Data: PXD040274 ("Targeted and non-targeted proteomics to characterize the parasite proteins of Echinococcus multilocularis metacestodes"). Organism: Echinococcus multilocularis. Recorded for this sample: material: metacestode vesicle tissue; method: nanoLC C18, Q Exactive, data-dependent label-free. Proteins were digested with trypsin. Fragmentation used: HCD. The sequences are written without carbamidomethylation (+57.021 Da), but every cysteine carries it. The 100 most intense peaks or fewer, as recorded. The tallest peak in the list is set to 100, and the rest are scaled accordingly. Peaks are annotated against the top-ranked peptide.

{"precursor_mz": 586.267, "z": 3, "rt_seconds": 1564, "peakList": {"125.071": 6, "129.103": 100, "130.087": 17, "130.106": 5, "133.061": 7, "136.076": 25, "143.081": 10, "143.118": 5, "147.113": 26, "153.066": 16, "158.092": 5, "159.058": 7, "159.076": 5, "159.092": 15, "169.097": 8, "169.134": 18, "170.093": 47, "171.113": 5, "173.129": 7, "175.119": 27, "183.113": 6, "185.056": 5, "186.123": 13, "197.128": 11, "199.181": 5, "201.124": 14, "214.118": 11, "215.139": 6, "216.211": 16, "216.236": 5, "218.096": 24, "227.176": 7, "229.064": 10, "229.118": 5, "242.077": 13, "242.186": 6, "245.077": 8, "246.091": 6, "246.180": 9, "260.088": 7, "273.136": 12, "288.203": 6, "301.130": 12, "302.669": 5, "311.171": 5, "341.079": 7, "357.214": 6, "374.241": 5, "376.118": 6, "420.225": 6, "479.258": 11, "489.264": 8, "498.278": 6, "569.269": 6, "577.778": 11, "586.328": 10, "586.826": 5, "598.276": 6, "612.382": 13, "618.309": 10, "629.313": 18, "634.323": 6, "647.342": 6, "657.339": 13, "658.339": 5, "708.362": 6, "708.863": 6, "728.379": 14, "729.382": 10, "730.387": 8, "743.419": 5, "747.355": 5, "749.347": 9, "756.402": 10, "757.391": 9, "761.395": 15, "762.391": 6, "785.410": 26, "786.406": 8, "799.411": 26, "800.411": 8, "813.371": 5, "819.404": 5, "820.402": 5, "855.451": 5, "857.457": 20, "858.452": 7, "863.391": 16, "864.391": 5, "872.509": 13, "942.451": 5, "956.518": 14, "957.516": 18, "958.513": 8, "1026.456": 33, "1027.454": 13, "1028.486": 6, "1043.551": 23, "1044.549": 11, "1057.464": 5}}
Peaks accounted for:
ion	m/z
y(1)-H2O	129.103
y(1)-NH3	130.087
y(1)-H2O 13C	130.106
Y immonium	136.076
y(1)	147.113
a(2)	218.096
b(2)-NH3	229.064
b(2)	246.091
y(2)	246.180
y(3)-NH3	357.214
y(3)	374.241
internal-MED	376.118
y(4)	489.264
y(9)-NH3^2	569.269
y(9)^2	577.778
y(5)	618.309
y(10)^2	634.323
y(12)-H2O^2	747.355
y(6)	749.347
y(13)-NH3^2	813.371
y(7)	863.391
y(7) 13C	864.391
y(8)	1026.456
y(8) 13C	1027.454
Putative IDs:
1. NMEDIKYNMEDQVK, near certain, 99%
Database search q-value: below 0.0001; Source protein: Sh3 containing grb2 protein 3 (EmuJ_000903800, A0A068YDL5); Position in protein: 123-136; Species: Echinococcus multilocularis; Residues whose order the peaks leave open: N1-M2, E3-D4